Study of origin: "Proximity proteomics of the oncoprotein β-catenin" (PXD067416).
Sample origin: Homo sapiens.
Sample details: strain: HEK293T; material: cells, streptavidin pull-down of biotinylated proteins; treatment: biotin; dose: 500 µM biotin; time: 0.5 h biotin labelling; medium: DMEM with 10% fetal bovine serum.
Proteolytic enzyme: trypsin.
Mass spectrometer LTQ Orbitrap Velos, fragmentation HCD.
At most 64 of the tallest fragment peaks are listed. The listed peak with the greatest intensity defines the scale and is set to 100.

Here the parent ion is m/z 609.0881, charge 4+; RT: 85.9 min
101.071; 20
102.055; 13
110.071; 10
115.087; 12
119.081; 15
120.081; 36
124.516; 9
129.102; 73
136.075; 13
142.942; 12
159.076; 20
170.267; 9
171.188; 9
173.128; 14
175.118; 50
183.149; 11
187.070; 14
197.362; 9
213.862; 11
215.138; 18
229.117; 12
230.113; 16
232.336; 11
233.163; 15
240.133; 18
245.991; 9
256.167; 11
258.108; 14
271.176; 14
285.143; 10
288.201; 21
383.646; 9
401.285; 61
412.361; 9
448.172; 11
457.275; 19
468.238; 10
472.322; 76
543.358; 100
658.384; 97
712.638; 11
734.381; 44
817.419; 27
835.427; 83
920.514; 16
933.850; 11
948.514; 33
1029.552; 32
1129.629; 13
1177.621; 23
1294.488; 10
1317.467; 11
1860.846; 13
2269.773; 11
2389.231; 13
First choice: YRLVSDTITQKVEEIDAAILR (99%)
Calculated mass: 2432.3275 Da
Backbone bonds with an ion: 11 of 20
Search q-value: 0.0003
Precursor neutral mass: 2432.323 Da
Peaks accounted for: 101.07 is Q immonium | 102.06 is E immonium | 136.08 is Y immonium | 159.08 is internal DA-CO | 175.12 is y1 | 187.07 is internal DA | 215.14 is internal TI | 229.12 is internal VE | 230.11 is internal TQ | 256.17 is internal AAI | 258.11 is internal DAA | 271.18 is y2-NH3 | 288.20 is y2 | 401.29 is y3 | 457.28 is internal TQKV | 472.32 is y4 | 543.36 is y5 | 658.38 is y6 | 734.38 is b6 | 817.42 is b7-H2O | 835.43 is b7 | 920.51 is a8 | 948.51 is b8 | 1029.55 is y9 | 1177.62 is b10